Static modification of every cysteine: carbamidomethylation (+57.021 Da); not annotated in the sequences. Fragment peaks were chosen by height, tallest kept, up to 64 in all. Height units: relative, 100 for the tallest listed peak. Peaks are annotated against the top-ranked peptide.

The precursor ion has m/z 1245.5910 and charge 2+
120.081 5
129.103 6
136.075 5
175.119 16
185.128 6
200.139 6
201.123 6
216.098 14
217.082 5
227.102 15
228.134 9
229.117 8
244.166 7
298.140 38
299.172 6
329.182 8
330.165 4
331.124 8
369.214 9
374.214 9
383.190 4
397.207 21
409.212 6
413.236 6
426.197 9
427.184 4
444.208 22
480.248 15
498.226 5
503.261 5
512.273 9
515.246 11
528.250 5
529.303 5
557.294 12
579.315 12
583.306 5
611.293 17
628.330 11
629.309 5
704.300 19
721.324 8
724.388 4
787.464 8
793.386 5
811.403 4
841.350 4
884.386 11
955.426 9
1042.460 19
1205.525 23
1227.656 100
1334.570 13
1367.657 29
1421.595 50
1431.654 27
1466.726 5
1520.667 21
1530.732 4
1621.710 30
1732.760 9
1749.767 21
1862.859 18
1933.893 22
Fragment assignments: 244.17 = y2 +PK, 1431.65 = y12, 1530.73 = y13 +V, 201.12 = b2 +SL, 129.10 = y1-H2O, 1367.66 = y12-CH4SO, 1466.73 = y13-CH4SO, 409.21 = b4-H2O, 480.25 = b5-H2O, 579.32 = b6-H2O, 811.40 = b8-H2O
Best hit: SLPEAVMTMVPEAWQNDVTM(+15.99)PK (confidence 0.60)

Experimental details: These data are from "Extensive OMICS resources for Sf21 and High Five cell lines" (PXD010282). Organisms in this study: Spodoptera frugiperda and Trichoplusia ni. The sample: strain: Sf21; material: cells; extract: tryptic peptides, high pH reversed-phase prefractionated; method: MaxQuant Andromeda peak list, HCD FTMS. Cleavage enzyme: trypsin. Processing: isotope clusters collapsed and converted to charge 1; other peaks left as measured.